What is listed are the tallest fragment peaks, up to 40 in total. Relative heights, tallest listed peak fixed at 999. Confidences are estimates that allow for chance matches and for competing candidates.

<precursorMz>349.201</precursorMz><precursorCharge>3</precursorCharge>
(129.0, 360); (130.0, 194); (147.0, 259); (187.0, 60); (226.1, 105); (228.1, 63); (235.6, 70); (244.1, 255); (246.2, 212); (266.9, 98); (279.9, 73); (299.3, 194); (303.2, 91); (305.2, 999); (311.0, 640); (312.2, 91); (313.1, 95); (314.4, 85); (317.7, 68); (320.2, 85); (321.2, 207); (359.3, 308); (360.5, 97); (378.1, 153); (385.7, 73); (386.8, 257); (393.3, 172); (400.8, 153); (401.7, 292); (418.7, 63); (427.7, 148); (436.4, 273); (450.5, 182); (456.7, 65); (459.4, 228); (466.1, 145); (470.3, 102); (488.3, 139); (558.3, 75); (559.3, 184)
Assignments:
129.0  y1-H2O
147.0  y1
226.1  b2-H2O
228.1  y2-H2O
244.1  b2 or b4++
246.2  y2
311.0  y8+++
359.3  y3
400.8  b7++
401.7  y7++
450.5  b8++
456.7  y8-H2O++
466.1  y8++
488.3  y4
558.3  b5
559.3  y5
Top hit: DKKDAEIVK
Confidence: 0.99
Calculated mass: 1044.5815 Da | Bond coverage: 7 of 8 | Source protein: Protein transport protein sec31 (sec31, O13637) | Residues whose order the peaks leave open: K3-D4

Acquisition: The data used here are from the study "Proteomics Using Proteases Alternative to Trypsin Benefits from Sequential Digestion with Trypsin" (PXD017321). The sample was taken from Schizosaccharomyces pombe OY26. Recorded for this sample: strain: oy26; material: whole cell lysate; extract: in-gel digest with AspN. The sample was digested using Asp-N. Acquisition details: instrument LTQ Orbitrap Elite, fragmentation CID. Low-resolution MS/MS; allow 0.5 m/z on fragment masses.